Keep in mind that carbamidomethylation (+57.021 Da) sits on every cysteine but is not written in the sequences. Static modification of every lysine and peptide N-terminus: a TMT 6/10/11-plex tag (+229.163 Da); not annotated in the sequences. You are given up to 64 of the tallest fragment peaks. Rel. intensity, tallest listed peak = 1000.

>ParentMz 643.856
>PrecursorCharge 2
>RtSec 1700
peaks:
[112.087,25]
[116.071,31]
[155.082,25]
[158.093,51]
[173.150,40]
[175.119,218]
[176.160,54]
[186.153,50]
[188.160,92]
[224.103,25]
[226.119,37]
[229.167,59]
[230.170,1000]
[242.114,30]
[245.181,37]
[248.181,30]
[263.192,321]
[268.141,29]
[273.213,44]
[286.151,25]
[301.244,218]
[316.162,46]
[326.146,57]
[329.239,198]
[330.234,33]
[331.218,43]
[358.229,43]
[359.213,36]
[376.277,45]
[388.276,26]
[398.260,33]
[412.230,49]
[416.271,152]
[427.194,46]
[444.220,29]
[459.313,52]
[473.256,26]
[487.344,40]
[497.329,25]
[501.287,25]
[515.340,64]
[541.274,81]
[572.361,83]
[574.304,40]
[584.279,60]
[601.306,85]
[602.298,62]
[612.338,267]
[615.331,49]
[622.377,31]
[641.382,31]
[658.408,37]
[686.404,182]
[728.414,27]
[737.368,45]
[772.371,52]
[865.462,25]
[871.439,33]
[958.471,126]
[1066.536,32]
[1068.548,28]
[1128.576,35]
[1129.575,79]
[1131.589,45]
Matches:
1. VSVGNPGSGQR: almost certain
Elemental formula: C50[13C]4H92N17[15N]O18; Matched intensity: 57%; Precursor neutral mass: 1285.697 Da; Order taken from the database: P6-Q10
Ions assigned: 175.12 is y1; 601.31 is y6; 772.37 is y8; 871.44 is y9; 958.47 is y10; 329.24 is b1; 416.27 is b2; 515.34 is b3; 572.36 is b4; 686.40 is b5; 158.09 is y1-NH3; 286.15 is y2-NH3; 584.28 is y6-NH3; 398.26 is b2-H2O; 497.33 is b3-H2O; 301.24 is a1; 388.28 is a2; 487.34 is a3; 658.41 is a5; 224.10 is internal-PGS-H2O; 242.11 is internal-PGS; 326.15 is internal-GNPG; 427.19 is internal-PGSGQ; 112.09 is Imm-R-NH3; 230.17 is tag ion

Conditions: The proteins underwent trypsin digestion. MS instrument: Q Exactive HF | fragmentation: HCD.